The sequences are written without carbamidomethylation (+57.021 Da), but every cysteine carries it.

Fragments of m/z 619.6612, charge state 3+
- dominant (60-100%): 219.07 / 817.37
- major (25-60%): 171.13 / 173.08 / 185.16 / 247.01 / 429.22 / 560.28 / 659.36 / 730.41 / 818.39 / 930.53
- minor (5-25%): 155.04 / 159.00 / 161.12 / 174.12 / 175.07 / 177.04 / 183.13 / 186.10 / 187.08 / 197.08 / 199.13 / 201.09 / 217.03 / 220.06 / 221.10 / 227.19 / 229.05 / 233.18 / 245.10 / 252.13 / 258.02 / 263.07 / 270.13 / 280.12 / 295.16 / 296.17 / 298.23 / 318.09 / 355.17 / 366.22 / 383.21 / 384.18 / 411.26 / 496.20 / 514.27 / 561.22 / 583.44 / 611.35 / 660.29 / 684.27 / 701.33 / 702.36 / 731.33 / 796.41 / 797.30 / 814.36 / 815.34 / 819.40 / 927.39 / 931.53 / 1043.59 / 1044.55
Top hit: DMANPTALLLSAVMMLR[+10.0083]
Probability: 0.99
Not ruled out: none
Mods: a heavy SILAC label on R17
Chemical formula: C73[13C]6H139N17[15N]4O23S3
Precursor error: +1.1 ppm
Cleavages seen: 12 of 16
Source protein: Isocitrate dehydrogenase [NAD] subunit alpha, mitochondrial (IDH3A, P50213)
Position in protein: 300-316
Species: Homo sapiens
Precursor neutral mass: 1855.962 Da
Residues whose order the peaks leave open: D1-M2, N4-A7
Assignments:
817.37: y7
219.07: a2
930.53: y8
560.28: y4
659.36: y5
185.16: y1
818.39: y7 M+1
247.01: b2
730.41: y6
429.22: y3
931.53: y8 M+1
814.36: b8
1043.59: y9
660.29: y5 M+1
701.33: b7
298.23: y2
1044.55: y9 M+1
318.09: b3
731.33: y6 M+1
229.05: b2-H2O
927.39: b9
411.26: y3-H2O
684.27: b7-NH3
561.22: y4 M+1
815.34: b8 M+1

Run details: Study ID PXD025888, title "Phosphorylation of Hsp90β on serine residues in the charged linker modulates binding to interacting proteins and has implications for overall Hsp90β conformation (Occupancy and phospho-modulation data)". Sample: Homo sapiens. Measured on Orbitrap Fusion. Fragments were measured at unit resolution, so match them within 0.5 m/z.